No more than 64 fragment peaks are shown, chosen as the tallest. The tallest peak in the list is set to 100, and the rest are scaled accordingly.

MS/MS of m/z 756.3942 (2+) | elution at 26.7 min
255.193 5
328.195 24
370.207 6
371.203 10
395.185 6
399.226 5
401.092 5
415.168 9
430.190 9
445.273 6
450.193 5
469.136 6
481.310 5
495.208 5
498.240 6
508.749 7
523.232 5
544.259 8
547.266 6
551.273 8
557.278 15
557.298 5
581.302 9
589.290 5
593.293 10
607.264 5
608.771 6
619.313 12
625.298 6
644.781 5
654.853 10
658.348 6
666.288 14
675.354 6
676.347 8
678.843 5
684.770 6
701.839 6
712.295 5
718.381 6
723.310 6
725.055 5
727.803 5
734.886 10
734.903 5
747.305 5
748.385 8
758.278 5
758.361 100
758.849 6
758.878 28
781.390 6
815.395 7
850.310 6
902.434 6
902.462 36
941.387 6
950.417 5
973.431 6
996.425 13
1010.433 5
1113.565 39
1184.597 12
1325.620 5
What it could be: {"GVK[+43.0058]APNPSVSQAWK": 0.40}
Observed mass: 1510.774 Da
Assignments: 328.195 is b3 | 399.226 is b4 | 557.278 is y10^2 | 581.302 is b12-H2O^2 | 593.293 is b6-NH3 | 619.313 is y5 | 718.381 is y6 | 902.462 is y8 | 1113.565 is y10 | 1184.597 is y11

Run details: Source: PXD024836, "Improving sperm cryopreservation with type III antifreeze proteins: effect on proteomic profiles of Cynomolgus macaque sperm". Sample details: organism: Macaca fascicularis; material: sperm. Digestion of the proteins employed trypsin. MS/MS acquired on timsTOF Pro.